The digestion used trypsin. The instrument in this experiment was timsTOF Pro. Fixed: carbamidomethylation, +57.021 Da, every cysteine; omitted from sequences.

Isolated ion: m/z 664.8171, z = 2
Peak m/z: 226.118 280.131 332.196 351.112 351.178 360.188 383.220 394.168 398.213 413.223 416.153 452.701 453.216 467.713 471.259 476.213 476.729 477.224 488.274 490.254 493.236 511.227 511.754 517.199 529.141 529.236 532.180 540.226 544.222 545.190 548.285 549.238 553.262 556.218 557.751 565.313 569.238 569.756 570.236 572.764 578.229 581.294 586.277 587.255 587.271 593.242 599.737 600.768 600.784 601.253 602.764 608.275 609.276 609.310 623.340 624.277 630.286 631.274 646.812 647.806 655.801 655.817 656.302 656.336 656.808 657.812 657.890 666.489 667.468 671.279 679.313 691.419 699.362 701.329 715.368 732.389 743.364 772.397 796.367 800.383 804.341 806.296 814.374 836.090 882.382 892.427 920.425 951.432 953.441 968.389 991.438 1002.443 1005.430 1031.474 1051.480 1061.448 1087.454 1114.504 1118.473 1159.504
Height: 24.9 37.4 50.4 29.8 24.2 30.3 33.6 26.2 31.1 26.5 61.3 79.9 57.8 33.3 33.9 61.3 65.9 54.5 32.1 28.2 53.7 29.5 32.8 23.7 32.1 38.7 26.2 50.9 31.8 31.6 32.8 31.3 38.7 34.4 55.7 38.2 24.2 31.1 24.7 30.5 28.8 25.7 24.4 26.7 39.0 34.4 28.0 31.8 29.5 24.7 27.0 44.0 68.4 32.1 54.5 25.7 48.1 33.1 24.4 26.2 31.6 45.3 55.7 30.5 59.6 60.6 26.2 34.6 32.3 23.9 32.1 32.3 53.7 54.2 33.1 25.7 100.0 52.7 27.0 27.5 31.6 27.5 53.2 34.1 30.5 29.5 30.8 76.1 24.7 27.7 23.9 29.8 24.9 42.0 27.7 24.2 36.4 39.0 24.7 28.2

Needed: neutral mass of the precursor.
The m/z less the proton mass (1.00728), all multiplied by 2, is 1327.620 Da.

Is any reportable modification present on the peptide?
No, nothing to report.

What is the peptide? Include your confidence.
LTYHDIGMNHK
Estimated confidence: 99%

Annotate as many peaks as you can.
360.188,b3-H2O
398.213,y3
416.153,int(YHD)
467.713,y8-NH3++
476.213,y8++
517.199,int(TYHD)
529.236,int(YHDI)
549.238,y9-NH3++
557.751,y9++
569.238,y5-NH3
586.277,y5
608.275,y10++
630.286,b5
655.817,prec-H2O++
656.302,prec-NH3++
656.808,prec-NH3++ isotope
699.362,y6
715.368,a6
743.364,b6
796.367,y7-H2O
800.383,b7
814.374,y7
951.432,y8
1114.504,y9